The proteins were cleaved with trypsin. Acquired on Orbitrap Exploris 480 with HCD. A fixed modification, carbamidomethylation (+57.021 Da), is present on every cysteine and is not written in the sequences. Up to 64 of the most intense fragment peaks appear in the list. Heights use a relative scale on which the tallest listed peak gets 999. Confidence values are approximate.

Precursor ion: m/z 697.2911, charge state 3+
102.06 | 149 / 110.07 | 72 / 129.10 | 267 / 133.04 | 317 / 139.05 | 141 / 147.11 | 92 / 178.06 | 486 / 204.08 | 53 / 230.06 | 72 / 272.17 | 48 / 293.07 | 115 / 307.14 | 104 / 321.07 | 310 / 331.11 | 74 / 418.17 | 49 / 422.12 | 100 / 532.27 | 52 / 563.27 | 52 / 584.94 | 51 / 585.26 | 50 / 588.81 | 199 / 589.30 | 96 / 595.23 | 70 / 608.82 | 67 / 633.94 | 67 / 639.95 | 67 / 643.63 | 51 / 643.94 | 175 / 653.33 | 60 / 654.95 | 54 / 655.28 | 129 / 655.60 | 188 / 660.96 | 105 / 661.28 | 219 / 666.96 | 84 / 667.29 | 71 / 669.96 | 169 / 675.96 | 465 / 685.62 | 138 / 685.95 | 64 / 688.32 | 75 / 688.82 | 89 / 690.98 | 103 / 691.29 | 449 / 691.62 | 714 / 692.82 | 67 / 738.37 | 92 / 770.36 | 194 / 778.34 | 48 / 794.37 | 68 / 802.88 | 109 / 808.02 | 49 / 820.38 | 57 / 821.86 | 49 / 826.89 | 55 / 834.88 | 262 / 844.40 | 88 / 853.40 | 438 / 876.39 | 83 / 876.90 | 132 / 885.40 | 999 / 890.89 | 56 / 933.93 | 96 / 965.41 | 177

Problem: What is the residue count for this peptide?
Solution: The peptide has 16 residues.

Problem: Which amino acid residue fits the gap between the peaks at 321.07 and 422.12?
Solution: A difference of 101.05 is observed; it matches threonine (T), residue mass 101.05.

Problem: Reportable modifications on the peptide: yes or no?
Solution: Reportable modification: yes; oxidation on M5.

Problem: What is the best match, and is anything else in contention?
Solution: CCTEM(+15.99)SELRSPKCQCK [high]

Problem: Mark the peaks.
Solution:
ion	m/z
y1 +K	147.11
y2 +C	307.14
y4 +CQ	595.23
y6 +PK	820.38
y8 2+ +RS	532.27
y9 2+ +L	588.81
y10 2+ +E	653.33
y12 2+ +M(+15.99)S	770.36
y13 2+ +E	834.88
y14 2+ +T	885.40
y15 2+ +C	965.41
b2 +CC	321.07
b3 +T	422.12
y1-H2O	129.10
y3-NH3	418.17
y11-NH3 2+	688.32
y13-CH4SO 2+	802.88
y14-CH4SO 2+	853.40
y14-H2O 2+	876.39
y14-NH3 2+	876.90
a1	133.04
a2	293.07
parent-CH4SO 3+	675.96
parent-H2O 3+	691.29
parent-NH3 3+	691.62
immonium E	102.06
y11-NH3 2+ M+1	688.82

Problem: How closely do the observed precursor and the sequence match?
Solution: Theory gives m/z 697.2913; the error is then -0.2 ppm.